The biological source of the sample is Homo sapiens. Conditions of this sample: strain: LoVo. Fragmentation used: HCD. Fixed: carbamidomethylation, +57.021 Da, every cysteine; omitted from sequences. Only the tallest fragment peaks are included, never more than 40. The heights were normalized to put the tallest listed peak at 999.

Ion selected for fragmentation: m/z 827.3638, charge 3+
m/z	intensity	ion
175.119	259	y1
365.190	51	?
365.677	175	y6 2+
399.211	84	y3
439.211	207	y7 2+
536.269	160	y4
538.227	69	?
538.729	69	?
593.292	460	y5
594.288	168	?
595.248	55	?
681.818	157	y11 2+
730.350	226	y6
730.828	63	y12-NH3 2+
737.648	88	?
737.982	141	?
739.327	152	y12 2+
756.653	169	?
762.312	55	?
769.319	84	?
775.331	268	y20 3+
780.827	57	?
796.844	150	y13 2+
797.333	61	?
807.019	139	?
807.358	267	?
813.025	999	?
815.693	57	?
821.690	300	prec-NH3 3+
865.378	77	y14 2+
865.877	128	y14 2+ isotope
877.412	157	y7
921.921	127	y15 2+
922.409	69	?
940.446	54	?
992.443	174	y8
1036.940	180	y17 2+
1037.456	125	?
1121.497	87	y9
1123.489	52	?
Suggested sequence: [Carbamyl]-LGGHDDLHDDLQEDFHGHSHR, probability 0.99
Theoretical neutral mass: 2479.0650 Da | Matched intensity: 56% | Protein match: Zinc transporter SLC39A7 (SLC39A7, Q92504) | Position in protein: 28-48 | Species: Homo sapiens | Stretches of unproven order: G2-H4, L11-Q12, S19-H20